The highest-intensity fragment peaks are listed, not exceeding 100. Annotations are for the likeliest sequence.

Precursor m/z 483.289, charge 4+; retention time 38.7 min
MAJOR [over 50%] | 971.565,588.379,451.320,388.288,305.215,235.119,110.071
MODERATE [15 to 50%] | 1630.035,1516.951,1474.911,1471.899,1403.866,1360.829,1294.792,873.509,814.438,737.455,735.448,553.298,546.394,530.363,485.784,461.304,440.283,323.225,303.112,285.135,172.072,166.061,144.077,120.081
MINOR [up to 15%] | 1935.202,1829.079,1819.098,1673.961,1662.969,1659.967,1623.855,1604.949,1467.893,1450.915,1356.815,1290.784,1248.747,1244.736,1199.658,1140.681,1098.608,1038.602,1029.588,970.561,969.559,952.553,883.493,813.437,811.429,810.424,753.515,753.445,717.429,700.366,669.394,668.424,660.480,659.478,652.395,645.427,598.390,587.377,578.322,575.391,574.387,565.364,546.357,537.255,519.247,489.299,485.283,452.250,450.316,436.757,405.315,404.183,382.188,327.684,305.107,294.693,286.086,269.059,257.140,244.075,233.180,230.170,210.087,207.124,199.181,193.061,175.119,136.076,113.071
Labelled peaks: 451.32 y1 +K[+304.2071], 588.38 y2 +H, 294.69 y2(2+), 735.45 y3 +F, 436.76 y4(2+) +H, 969.56 y5 +P, 485.28 y5(2+), 172.07 b2 +NG, 303.11 b3 +M, 286.09 b3-NH3, 144.08 a2, 382.19 int. PHF, 519.25 int. PHFH, 659.48 int. ILK[+304.2071], 110.07 Imm-H, 120.08 Imm-F, 305.22 intact tag
Best candidate: NGMILK[+304.2071]PHFHK[+304.2071] [secure, 99%]
Calculated mass: 1929.1268 Da
Share of listed intensity explained: 35%
Bond coverage: 7 of 10
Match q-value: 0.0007

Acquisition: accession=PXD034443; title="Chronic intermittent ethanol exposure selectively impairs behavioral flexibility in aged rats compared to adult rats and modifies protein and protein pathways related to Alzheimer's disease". The sample was taken from Rattus norvegicus. Sample details: material: hippocampus; time: young adult (8 weeks old at start); tmt mix: ethanol gavage and water gavage rats; fraction: 16. enzyme=trypsin. The data come from Q Exactive HF.